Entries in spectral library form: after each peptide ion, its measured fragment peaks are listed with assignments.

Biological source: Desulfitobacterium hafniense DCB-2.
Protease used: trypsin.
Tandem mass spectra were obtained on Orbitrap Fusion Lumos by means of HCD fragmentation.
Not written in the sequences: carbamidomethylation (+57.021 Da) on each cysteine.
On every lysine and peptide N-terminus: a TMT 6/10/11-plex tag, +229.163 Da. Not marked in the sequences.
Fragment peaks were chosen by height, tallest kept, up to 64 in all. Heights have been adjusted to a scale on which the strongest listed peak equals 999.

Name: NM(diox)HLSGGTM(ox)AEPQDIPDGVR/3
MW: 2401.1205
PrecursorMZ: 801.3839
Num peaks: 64
110.072 145 immonium H
115.087 68
158.093 97 y1-NH3+
175.119 332 y1+
178.249 160
178.255 327
219.080 65 int M(ox)A
226.119 113 int PQ
230.171 204 intact tag
244.093 64 int QD
270.109 73 int PDG
296.172 62
308.658 252
322.656 240 b3++
324.120 64
331.210 999 y3+
337.152 73
341.147 367 int PQD
341.183 79
344.214 178 b1+
365.201 80
369.178 77 int PDGV
379.198 89 b4++
413.709 88 b5-H2O++
422.714 186 b5++
426.235 61
429.212 67 y4-NH3+
433.299 82
442.220 88 b6-H2O++
451.225 114 b6++
460.263 128
479.735 245 b7++
507.245 421 b2+
521.254 553 b8-H2O++
526.264 222 y5-NH3+
530.261 102 b8++
543.290 401 y5+
562.773 83
571.779 67
594.773 118 b9-H2O++
604.278 57
616.309 307 a3+
644.304 725 b3+
649.373 80
656.374 586 y6+
729.394 136 a4+
735.390 281
737.408 67
741.388 82
757.388 268 b4+
771.401 212 y7+
784.420 79
812.435 101
844.420 143 b5+
899.459 91 y8+
901.442 96 b6+
958.462 81 b7+
959.470 95 b7+ 13C
996.513 752 y9+
1041.501 66 b8-H2O+
1125.552 59 y10+
1311.647 65
1312.642 81
1315.644 65
Probability: 90%